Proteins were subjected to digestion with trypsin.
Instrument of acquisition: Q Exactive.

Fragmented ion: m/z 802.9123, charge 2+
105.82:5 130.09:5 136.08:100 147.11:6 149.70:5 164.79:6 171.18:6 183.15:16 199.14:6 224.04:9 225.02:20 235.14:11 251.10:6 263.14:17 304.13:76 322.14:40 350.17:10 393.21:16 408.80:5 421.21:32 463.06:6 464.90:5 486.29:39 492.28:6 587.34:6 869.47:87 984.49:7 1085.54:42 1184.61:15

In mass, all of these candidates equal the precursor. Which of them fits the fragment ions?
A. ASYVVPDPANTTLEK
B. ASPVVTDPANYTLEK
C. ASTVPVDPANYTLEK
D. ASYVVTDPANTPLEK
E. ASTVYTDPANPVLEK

Select D (ASYVVTDPANTPLEK).

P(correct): 99%
Labelled peaks: y1-NH3 130.09; immonium Y 136.08; y1 147.11; internal-VV 199.14; internal-YV-CO 235.14; internal-SY 251.10; internal-YV 263.14; b3-H2O 304.13; b3 322.14; internal-SYV 350.17; a4 393.21; b4 421.21; y4 486.29; y5 587.34; y8 869.47; y9 984.49; y10 1085.54; y11 1184.61